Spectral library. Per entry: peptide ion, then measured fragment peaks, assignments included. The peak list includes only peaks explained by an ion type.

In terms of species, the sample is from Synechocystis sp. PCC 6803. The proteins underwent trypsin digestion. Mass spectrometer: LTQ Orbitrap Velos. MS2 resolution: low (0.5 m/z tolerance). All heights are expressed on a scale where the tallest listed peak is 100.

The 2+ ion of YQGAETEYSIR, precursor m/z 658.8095
1026.5 [43.4] y9 isotope
1025.5 [100.0] y9
1007.5 [2.3] y9-H2O
969.5 [3.2] y8 isotope
968.5 [5.7] y8
942.5 [2.7] b8
898.6 [9.8] y7 isotope
897.4 [22.5] y7
780.5 [1.0] b7 isotope
779.4 [2.9] b7
769.4 [7.1] y6 isotope
768.4 [20.8] y6
667.3 [6.4] y5
650.0 [31.9] parent-H2O²⁺
632.6 [8.4] b6-H2O
577.5 [8.1] y10²⁺
549.3 [7.4] b5
539.3 [3.7] y4 isotope
538.3 [10.8] y4
421.3 [1.5] b4 isotope
420.4 [5.3] b4
403.4 [2.4] b4-NH3
376.6 [1.9] y3 isotope
375.5 [8.5] y3
292.3 [26.1] b2
275.2 [6.5] b2-NH3
Confidence in the match: 99%

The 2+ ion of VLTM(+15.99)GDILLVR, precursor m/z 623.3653
1072.7 [1.5] b10 isotope
1071.6 [3.3] b10
1034.6 [6.0] y9 isotope
1033.6 [12.2] y9
972.7 [2.8] b9
954.6 [1.4] b9-H2O
933.6 [2.9] y8 isotope
932.6 [8.6] y8
860.5 [1.8] b8 isotope
859.5 [5.2] b8
841.5 [2.3] b8-H2O
786.6 [5.3] y7 isotope
785.5 [14.1] y7
746.4 [2.8] b7
614.5 [100.0] parent-H2O²⁺
613.5 [5.1] y5
605.3 [8.4] a6
574.0 [7.9] y10²⁺
518.3 [2.7] b5
517.5 [75.5] y9²⁺
508.4 [7.6] y9-H2O²⁺
501.4 [1.9] y4 isotope
500.4 [7.8] y4
461.4 [2.2] b4
274.4 [2.2] y2
213.2 [1.2] b2
185.2 [1.5] a2
Confidence in the match: 99%